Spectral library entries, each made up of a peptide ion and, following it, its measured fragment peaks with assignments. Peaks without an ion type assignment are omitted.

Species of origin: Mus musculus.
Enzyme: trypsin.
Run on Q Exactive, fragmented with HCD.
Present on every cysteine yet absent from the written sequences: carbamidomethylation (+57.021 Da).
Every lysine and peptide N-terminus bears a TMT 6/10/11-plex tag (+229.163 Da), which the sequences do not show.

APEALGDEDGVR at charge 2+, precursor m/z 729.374
112.087 , 6 [immonium R-NH3]
158.092 , 20 [y1-NH3]
175.119 , 57 [y1]
227.102 , 9 [PE internal]
230.170 , 100 [whole tag]
273.212 , 47 [a1]
298.140 , 10 [PEA internal]
301.207 , 49 [b1]
331.208 , 89 [y3]
446.237 , 7 [y4]
527.302 , 15 [b3]
575.278 , 23 [y5]
598.339 , 13 [b4]
711.422 , 8 [b5]
883.472 , 13 [b7]
931.447 , 8 [y9]
1127.546 , 6 [b9]
1157.544 , 19 [y11]
Probability: 0.99